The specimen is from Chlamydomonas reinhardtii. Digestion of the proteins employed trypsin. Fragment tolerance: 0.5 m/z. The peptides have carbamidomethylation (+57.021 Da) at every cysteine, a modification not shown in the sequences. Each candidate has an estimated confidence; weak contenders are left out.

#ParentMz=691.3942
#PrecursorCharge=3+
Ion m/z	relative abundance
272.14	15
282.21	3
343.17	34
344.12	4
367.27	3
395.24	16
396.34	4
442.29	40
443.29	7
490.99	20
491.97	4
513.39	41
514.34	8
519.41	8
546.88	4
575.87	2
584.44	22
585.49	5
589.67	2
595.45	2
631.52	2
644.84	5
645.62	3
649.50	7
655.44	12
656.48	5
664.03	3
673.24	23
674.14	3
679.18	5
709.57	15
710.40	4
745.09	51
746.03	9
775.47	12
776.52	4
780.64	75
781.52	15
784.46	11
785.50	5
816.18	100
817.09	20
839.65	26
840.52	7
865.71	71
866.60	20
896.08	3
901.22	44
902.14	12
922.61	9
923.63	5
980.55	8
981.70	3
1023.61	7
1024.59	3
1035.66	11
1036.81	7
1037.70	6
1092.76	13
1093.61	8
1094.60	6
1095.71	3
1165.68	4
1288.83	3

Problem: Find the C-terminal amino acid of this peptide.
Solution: Arginine, R.

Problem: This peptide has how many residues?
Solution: Residues: 20.

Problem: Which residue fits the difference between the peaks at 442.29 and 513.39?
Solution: Peak-to-peak difference 71.10; matches alanine (A), residue mass 71.04.

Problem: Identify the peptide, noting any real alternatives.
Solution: APILPPWFLGPVEAAAVAPR 99%

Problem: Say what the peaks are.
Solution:
272.14,y2
282.21,b3
343.17,y3
367.27,a4
395.24,b4
396.34,b4 isotope
442.29,y4
443.29,y4 isotope
490.99,y10^2
513.39,y5
514.34,y5 isotope
519.41,y11^2
546.88,b10^2
575.87,y12^2
584.44,y6
585.49,y6 isotope
595.45,b11^2
644.84,b12^2
649.50,y13^2
655.44,y7
656.48,y7 isotope
709.57,b13^2
745.09,b14^2
775.47,b7
776.52,b7 isotope
780.64,b15^2
784.46,y8
785.50,y8 isotope
816.18,b16^2
839.65,y16^2
865.71,b17^2
896.08,y17^2
901.22,b18^2
922.61,b8
923.63,b8 isotope
980.55,y10
981.70,y10 isotope
1035.66,b9
1036.81,b9 isotope
1092.76,b10
1093.61,b10 isotope
1288.83,b12

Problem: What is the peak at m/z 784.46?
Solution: The ion observed at m/z 784.46 is y8. It represents the last 8 residues (EAAAVAPR), charge 1+.

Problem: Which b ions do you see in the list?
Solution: b3, b4, b7, b8, b9, b10, b11, b12, b13, b14, b15, b16, b17 and b18.

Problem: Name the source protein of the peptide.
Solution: Uncharacterized protein (CHLRE_12g510550v5, A0A2K3D2L5), residues 322 to 341.

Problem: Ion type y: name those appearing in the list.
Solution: y2, y3, y4, y5, y6, y7, y8, y10, y11, y12, y13, y16 and y17.